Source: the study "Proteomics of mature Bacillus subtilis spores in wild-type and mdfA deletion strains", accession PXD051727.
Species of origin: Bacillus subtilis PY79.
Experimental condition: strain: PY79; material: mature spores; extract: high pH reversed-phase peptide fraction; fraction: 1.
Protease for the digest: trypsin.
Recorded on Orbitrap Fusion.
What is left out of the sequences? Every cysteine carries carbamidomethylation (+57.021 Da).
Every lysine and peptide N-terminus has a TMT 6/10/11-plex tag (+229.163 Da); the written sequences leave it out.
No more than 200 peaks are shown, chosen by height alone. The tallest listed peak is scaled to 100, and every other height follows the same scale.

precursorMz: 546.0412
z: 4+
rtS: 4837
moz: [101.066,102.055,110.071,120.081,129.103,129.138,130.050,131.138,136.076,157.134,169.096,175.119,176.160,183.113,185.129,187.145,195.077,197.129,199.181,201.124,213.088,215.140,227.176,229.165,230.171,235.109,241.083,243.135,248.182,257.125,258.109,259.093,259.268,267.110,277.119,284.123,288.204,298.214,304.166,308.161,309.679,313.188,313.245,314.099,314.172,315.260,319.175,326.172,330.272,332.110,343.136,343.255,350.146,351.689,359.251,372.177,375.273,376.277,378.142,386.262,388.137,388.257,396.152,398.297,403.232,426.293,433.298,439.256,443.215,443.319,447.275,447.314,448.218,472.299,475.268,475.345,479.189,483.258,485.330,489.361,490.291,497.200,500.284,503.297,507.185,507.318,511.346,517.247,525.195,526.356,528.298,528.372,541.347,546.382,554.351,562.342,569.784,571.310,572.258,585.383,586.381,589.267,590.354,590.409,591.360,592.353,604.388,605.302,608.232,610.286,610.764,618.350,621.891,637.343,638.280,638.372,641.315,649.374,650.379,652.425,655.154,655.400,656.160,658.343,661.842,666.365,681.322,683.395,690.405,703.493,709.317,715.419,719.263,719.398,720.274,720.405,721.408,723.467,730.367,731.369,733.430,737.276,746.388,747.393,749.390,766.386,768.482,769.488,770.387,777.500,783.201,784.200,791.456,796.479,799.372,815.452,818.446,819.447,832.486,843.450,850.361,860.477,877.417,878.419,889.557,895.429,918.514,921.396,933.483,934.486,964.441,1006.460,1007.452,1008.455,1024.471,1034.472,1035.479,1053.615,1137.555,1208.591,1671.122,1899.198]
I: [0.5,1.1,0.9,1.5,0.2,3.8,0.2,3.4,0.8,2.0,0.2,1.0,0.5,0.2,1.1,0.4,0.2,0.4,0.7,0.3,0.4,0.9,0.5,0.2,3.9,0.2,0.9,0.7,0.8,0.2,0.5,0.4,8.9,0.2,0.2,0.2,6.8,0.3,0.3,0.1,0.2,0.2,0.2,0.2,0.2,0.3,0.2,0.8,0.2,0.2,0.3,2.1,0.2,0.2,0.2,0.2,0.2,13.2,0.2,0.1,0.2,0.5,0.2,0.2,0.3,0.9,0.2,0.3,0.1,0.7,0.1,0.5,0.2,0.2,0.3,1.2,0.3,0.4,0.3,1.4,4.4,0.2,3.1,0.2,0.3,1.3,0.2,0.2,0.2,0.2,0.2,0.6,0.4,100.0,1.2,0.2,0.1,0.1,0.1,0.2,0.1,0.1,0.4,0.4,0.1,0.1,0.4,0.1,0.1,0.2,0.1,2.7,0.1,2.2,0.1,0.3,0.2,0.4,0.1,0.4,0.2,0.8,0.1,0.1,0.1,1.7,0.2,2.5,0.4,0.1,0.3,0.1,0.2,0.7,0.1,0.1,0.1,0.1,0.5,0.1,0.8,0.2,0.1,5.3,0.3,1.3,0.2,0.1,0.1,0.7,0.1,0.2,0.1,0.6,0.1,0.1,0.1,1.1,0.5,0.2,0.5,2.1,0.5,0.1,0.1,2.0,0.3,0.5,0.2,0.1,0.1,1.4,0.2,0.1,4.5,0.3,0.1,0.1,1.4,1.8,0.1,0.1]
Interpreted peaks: 175.119 y1, 288.204 y2, 403.232 y3, 500.284 y4, 637.343 y5, 319.175 y5^2, 766.386 y6, 895.429 y7, 448.218 y7^2, 1024.471 y8, 1137.555 y9, 1208.591 y10, 343.255 b1, 490.291 b2, 618.350 b3, 747.393 b4, 860.477 b5, 483.258 y4-NH3, 877.417 y7-H2O, 1006.460 y8-H2O, 426.293 b2-CH4SO, 554.351 b3-CH4SO, 683.395 b4-CH4SO, 730.367 b4-NH3, 796.479 b5-CH4SO, 843.450 b5-NH3, 315.260 a1, 590.354 a3, 719.398 a4, 832.486 a5, 298.214 internal LIA, 314.172 internal AIE, 326.172 internal PDL, 350.146 internal HPD, 372.177 internal IEE, 378.142 internal EEH-H2O, 388.137 internal EEE, 396.152 internal EEH, 443.215 internal AIEE, 479.189 internal EHPD, 525.195 internal EEEH, 102.055 immonium E, 110.071 immonium H, 230.171 intact tag, 129.138 reporter, 131.138 reporter, 591.360 a3 isotope, 720.405 a4 isotope, 731.369 b4-NH3 isotope, 878.419 y7-H2O isotope
Sequence: LM[+15.9949]QELIAIEEEHPDLR
ID confidence: confident
PTMs: oxidation on M2; Formula: C92[13C]4H158N23[15N]O31S; Calculated monoisotopic mass: 2180.1350 Da; Protein: DNA ligase (ligA, O31498); Position in protein: 40-55; Species: Bacillus subtilis; Neutral mass: 2180.136 Da